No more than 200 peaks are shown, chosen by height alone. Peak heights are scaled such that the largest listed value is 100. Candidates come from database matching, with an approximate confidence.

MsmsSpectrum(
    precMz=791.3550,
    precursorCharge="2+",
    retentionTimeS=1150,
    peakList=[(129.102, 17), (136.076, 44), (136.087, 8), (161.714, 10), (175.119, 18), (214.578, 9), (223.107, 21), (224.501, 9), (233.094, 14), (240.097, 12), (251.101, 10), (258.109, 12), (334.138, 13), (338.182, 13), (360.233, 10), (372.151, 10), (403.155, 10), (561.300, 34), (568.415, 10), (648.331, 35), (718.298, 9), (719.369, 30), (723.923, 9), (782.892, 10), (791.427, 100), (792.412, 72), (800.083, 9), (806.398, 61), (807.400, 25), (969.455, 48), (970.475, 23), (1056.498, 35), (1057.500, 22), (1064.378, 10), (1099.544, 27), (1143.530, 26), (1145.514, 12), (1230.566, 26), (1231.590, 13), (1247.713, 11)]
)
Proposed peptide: YSTSSSYSASPSTTR
Posterior probability: 99%
Modified residues: none
Calculated mass: 1580.6954 Da
Share of listed intensity explained: 46%
Cleavages seen: 9 of 14
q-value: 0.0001
Order not fixed by the main ion series: Y1-S2, S6-Y7, P11-T14
Assignments: y8 at 806.40, imm. Y at 136.08, y10 at 1056.50, y6 at 648.33, y5 at 561.30, y7 at 719.37, y12 at 1230.57, y11 at 1143.53, y8 M+1 at 807.40, y10 M+1 at 1057.50, a2 at 223.11, y1 at 175.12, b2-H2O at 233.09, b3-H2O at 334.14, b2 at 251.10

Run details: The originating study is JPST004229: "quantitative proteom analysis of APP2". The sample under study is from Arabidopsis thaliana. Protease for the digest: trypsin. Tandem mass spectra were obtained on Orbitrap Exploris 480 by means of HCD fragmentation.